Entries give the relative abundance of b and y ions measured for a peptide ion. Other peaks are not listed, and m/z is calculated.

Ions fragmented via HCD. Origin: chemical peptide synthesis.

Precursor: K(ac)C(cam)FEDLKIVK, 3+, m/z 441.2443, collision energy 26
> 147.113 27% y1
> 244.184 5% y4²⁺
> 246.181 11% y2
> 300.726 100% y5²⁺
> 331.143 27% b2
> 358.239 7% y6²⁺
> 359.265 26% y3
> 422.761 4% y7²⁺
> 478.212 13% b3
> 482.234 3% b7²⁺
> 487.360 20% y4
> 496.295 31% y8²⁺
> 538.776 13% b8²⁺
> 576.310 42% y9²⁺
> 588.310 5% b9²⁺
> 600.444 5% y5
> 607.254 10% b4
> 715.471 11% y6
> 722.281 39% b5
> 835.365 7% b6
> 844.514 8% y7
> 963.460 3% b7
> 1076.544 1% b8

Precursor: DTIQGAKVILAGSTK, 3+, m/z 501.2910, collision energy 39
> 147.113 38% y1
> 217.082 38% b2
> 248.160 40% y2
> 330.166 3% b3
> 335.193 25% y3
> 392.214 58% y4
> 458.225 5% b4
> 458.795 2% y9²⁺
> 463.251 100% y5
> 515.246 6% b5
> 522.824 6% y11²⁺
> 576.335 88% y6
> 586.283 13% b6
> 586.854 2% y12²⁺
> 643.396 2% y13²⁺
> 689.419 60% y7
> 714.378 6% b7
> 788.488 36% y8
> 813.446 27% b8
> 916.583 7% y9
> 926.531 6% b9
> 987.620 2% y10
> 1044.641 13% y11

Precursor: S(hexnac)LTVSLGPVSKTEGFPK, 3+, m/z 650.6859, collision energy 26
> 147.113 3% y1
> 244.166 46% y2
> 448.255 6% y4
> 573.811 18% y11²⁺
> 630.353 17% y12²⁺
> 673.869 64% y13²⁺
> 723.404 39% y14²⁺
> 773.927 100% y15²⁺
> 830.469 4% y16²⁺
> 893.473 8% y8
> 1089.594 45% y10
> 1146.615 64% y11
> 1259.699 15% y12
> 1346.731 22% y13

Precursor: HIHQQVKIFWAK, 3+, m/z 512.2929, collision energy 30
> 147.113 100% y1
> 218.150 33% y2
> 251.150 61% b2
> 258.638 8% b4²⁺
> 322.667 49% b5²⁺
> 372.201 6% b6²⁺
> 396.742 7% y6²⁺
> 404.229 7% y3
> 516.268 8% b4
> 551.298 20% y4
> 566.325 19% b9²⁺
> 642.864 78% y10²⁺
> 644.326 10% b5
> 659.364 10% b10²⁺
> 664.382 38% y5
> 699.406 27% y11²⁺
> 743.395 24% b6
> 792.477 30% y6
> 891.545 7% y7
> 1019.604 7% y8

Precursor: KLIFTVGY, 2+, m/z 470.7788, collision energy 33
> 182.081 100% y1
> 239.103 81% y2
> 242.186 6% b2
> 338.171 9% y3
> 355.270 19% b3
> 439.219 2% y4
> 502.339 10% b4
> 586.287 2% y5
> 603.386 21% b5
> 702.455 12% b6
> 759.476 8% b7

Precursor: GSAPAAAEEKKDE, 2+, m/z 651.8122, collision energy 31
> 145.061 2% b2
> 148.060 1% y1
> 216.098 1% b3
> 263.087 3% y2
> 313.151 3% b4
> 384.188 2% b5
> 391.182 5% y3
> 455.225 3% b6
> 460.222 2% y8²⁺
> 495.741 2% y9²⁺
> 519.277 5% y4
> 526.262 2% b7
> 544.267 100% y10²⁺
> 578.286 7% b12²⁺
> 579.786 17% y11²⁺
> 623.302 3% y12²⁺
> 648.320 6% y5
> 777.362 6% y6
> 848.400 12% y7
> 919.437 13% y8
> 990.474 9% y9
> 1087.527 16% y10

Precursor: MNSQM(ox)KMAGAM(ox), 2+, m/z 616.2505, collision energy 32
> 166.053 100% y1
> 237.090 25% y2
> 246.091 37% b2
> 294.112 14% y3
> 333.123 12% b3
> 365.149 10% y4
> 461.181 6% b4
> 496.189 3% y5
> 624.284 9% y6
> 736.312 4% b6
> 771.320 23% y7
> 899.378 7% y8
> 938.389 7% b8
> 986.410 20% y9
> 1066.448 5% b10
> 1100.453 3% y10

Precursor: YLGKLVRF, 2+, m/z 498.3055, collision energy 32
> 166.086 5% y1
> 277.155 9% b2
> 322.187 3% y2
> 331.721 4% y5²⁺
> 334.176 1% b3
> 360.232 14% y6²⁺
> 415.766 2% b7²⁺
> 416.774 23% y7²⁺
> 421.256 7% y3
> 534.340 25% y4
> 662.435 6% y5
> 719.456 100% y6
> 832.540 12% y7

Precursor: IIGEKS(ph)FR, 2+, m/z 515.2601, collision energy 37
> 175.119 59% y1
> 227.175 47% b2
> 284.197 15% b3
> 309.144 7% y4²⁺
> 322.187 100% y2
> 402.176 43% y6²⁺
> 413.239 5% b4
> 458.718 37% y7²⁺
> 489.186 11% y3
> 617.281 6% y4
> 803.345 68% y6

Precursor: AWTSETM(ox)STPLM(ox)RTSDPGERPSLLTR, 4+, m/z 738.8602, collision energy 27
> 175.119 1% y1
> 258.124 17% b2
> 359.171 3% b3
> 563.322 100% y10²⁺
> 648.011 3% y17³⁺
> 681.693 1% y18³⁺
> 710.704 3% y19³⁺
> 759.716 3% y20³⁺
> 793.398 7% y21³⁺
> 836.412 3% y22³⁺
> 865.423 10% y23³⁺
> 893.091 2% b24³⁺
> 899.106 19% y24³⁺

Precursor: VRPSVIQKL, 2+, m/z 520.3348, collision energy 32
> 132.102 3% y1
> 256.177 15% b2
> 260.197 32% y2
> 326.711 3% b6²⁺
> 388.255 4% y3
> 390.740 3% b7²⁺
> 392.750 1% y7²⁺
> 440.262 3% b4
> 454.787 2% b8²⁺
> 501.340 2% y4
> 539.330 53% b5
> 652.414 79% b6
> 780.473 100% b7
> 784.493 8% y7
> 908.568 6% b8

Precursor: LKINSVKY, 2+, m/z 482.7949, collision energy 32
> 182.081 42% y1
> 242.186 40% b2
> 310.176 79% y2
> 355.270 16% b3
> 426.253 45% y7²⁺
> 469.313 3% b4
> 496.277 14% y4
> 556.345 6% b5
> 610.320 38% y5
> 655.414 18% b6
> 723.404 100% y6
> 783.509 6% b7
> 851.499 20% y7

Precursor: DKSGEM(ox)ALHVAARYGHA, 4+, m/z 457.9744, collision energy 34
> 244.129 28% b2
> 284.135 4% y3
> 327.839 23% y9³⁺
> 331.161 9% b3
> 337.672 6% y6²⁺
> 373.191 19% y7²⁺
> 388.183 4% b4
> 422.725 43% y8²⁺
> 438.224 21% y12³⁺
> 491.254 94% y9²⁺
> 500.246 17% y14³⁺
> 517.225 12% b5
> 529.256 27% y15³⁺
> 534.928 5% b15³⁺
> 547.796 30% y10²⁺
> 583.315 33% y11²⁺
> 656.833 24% y12²⁺
> 664.261 7% b6
> 674.337 23% y6
> 721.354 10% y13²⁺
> 735.298 7% b7
> 745.374 100% y7
> 749.865 15% y14²⁺
> 844.442 47% y8
> 981.501 15% y9

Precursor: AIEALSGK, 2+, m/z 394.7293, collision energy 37
> 147.113 21% y1
> 185.128 22% b2
> 204.134 47% y2
> 291.166 100% y3
> 314.171 12% b3
> 404.250 25% y4
> 475.287 21% y5
> 604.330 26% y6